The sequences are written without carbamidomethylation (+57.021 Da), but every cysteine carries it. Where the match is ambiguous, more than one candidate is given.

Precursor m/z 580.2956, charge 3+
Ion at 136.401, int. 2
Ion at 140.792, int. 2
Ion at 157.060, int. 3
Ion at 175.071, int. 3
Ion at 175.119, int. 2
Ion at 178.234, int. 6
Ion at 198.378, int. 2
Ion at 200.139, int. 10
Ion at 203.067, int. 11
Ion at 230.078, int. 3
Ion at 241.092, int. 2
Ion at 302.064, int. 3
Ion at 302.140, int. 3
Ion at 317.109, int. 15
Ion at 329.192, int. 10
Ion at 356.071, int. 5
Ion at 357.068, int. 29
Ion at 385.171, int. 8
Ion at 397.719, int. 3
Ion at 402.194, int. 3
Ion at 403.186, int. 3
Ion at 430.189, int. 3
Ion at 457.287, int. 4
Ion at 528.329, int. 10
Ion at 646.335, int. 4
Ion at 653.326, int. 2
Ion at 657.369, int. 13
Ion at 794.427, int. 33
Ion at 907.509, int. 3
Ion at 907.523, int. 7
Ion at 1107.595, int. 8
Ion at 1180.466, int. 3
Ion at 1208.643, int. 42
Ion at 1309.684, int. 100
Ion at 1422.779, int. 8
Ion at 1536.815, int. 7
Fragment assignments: y1 (175.119) | y3 (329.192) | y4 (457.287) | y5 (528.329) | y6 (657.369) | y7 (794.427) | y7²⁺ (397.719) | y8 (907.509) | y10 (1107.595) | y11 (1208.643) | y12 (1309.684) | y13 (1422.779) | y14 (1536.815) | b2 (203.067) | b3 (317.109) | b4 (430.189) | y12-H2O²⁺ (646.335) | a2 (175.071) | AK internal (200.139) | DN internal (230.078) | TTAE internal (403.186)
Peptide call: SDNITTAEIHEAKPGR
Est. probability: 99%
Mods: none; Molecular formula: C72H119N23O27; Explained intensity: 79%; Cleavages seen: 12 of 15; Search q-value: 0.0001; Protein: Glutathione S-transferase C-terminal domain-containing protein homolog (LOC113508878, A0A7E5X3N4); Order not fixed by the main ion series: S1-D2, A7-E8, P14-G15

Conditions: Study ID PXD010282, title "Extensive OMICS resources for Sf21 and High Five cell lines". The study's record names Spodoptera frugiperda and Trichoplusia ni. Conditions of this sample: strain: High Five; material: cells; extract: tryptic peptides, high pH reversed-phase prefractionated; method: MaxQuant Andromeda peak list, HCD FTMS. The proteins had been digested by trypsin. Charge deconvolution was applied to those fragments whose charge was readable.